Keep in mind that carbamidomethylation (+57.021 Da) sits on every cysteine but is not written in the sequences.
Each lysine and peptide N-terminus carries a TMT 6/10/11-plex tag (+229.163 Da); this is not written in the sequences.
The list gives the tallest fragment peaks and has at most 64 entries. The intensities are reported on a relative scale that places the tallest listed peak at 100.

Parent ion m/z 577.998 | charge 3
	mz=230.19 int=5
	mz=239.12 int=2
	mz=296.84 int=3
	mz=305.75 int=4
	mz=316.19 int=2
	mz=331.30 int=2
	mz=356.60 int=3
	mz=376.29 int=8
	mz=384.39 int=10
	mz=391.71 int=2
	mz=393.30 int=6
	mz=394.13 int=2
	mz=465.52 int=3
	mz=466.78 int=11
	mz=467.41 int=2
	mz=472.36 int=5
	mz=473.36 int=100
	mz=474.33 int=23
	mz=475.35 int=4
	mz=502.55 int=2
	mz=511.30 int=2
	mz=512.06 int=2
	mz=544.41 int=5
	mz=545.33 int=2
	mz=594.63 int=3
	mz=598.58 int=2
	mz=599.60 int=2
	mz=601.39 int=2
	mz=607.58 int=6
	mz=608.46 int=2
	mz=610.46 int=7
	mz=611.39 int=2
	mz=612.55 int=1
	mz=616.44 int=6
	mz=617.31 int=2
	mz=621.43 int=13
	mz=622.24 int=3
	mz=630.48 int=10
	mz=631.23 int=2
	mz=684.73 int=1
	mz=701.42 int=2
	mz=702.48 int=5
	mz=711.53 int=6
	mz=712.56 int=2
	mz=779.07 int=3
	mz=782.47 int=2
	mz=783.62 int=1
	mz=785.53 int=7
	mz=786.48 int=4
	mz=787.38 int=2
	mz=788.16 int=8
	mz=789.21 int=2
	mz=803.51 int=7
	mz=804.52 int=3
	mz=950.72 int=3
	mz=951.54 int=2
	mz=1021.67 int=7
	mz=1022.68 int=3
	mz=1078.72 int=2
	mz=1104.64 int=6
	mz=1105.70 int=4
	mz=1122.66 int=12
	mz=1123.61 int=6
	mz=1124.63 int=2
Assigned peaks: 376.29 (y1 +K), 610.46 (y3 +HP), 305.75 (y3(2+)), 711.53 (y4 +T), 465.52 (y6(2+) +FA), 331.30 (b1 +T), 544.41 (b4 +AAA), 601.39 (b5 +G), 702.48 (b6 +T), 803.51 (b7 +T), 950.72 (b8 +F), 1021.67 (b9 +A), 511.30 (b9(2+)), 1122.66 (b10 +T), 384.39 (b2-18), 785.53 (b7-18), 393.30 (b7-18(2+)), 466.78 (b8-18(2+)), 1104.64 (b10-18), 473.36 (y2 or b3), 621.43 (b11-18(2+) or y10-18(2+)), 630.48 (y10(2+) or b11(2+)), 545.33 (b4 iso1), 611.39 (y3 iso1), 712.56 (y4 iso1), 786.48 (b7-18 iso1), 804.52 (b7 iso1), 951.54 (b8 iso1), 1022.68 (b9 iso1), 1105.70 (b10-18 iso1), 1123.61 (b10 iso1)
Proposed peptide: TAAAGTTFATHPK
Conf.: secure, 99%
Also possible: none
Modifications: only the fixed ones; Calculated monoisotopic mass: 1730.9721 Da; Intensity explained: 70%; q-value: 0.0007; From protein: Coatomer subunit delta (PCAL00307_LOCUS6893, A0A7S3ZRB7); Neutral mass: 1730.972 Da

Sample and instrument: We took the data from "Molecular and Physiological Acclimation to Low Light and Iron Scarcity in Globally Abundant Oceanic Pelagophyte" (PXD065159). Species: Pelagomonas calceolata. The digest was prepared with trypsin. Spectra were recorded on LTQ Orbitrap Velos using CID fragmentation. Fragments were measured at unit resolution, so match them within 0.5 m/z.